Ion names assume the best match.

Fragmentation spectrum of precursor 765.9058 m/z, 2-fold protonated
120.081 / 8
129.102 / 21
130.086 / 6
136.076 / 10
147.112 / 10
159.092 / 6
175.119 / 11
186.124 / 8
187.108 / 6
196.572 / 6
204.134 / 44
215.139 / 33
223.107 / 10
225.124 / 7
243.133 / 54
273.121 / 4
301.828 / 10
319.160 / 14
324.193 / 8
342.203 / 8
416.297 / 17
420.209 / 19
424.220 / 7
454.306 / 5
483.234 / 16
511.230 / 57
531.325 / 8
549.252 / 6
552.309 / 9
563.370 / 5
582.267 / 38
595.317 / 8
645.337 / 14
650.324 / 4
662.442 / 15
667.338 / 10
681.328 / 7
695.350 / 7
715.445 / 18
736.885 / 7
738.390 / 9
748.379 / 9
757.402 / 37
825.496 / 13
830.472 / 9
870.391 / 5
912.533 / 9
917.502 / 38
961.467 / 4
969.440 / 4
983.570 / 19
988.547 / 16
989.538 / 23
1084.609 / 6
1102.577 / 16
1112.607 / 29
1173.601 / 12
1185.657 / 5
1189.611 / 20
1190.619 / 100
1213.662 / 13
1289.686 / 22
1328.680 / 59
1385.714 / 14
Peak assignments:
175.119  y1 +R
416.297  y3 +KI
531.325  y4 +D
715.445  y6 +AL
830.472  y7 +D
917.502  y8 +S
988.547  y9 +A
1102.577  y10 +N
1189.611  y11 +S
595.317  y11²⁺
243.133  b2 +EL
342.203  b3 +V
225.124  b2-H2O
324.193  b3-H2O
870.391  b9-NH3
215.139  a2
757.402  precursor-NH3²⁺
273.121  internal SNA
Best hit: ELVSNASDALDKIR
Assignment confidence: 90%
Other candidates: none found
Formula: C64H111N19O24
Protein match: Histidine kinase/HSP90-like ATPase domain-containing protein (SMACR_04445, A0A8S8ZWW4)
Residues: 34-47
Protein's organism: Sordaria macrospora
Neutral mass: 1529.797 Da

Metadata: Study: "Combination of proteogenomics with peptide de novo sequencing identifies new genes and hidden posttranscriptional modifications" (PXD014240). The sample derives from Sordaria macrospora. Protease for the digest: trypsin.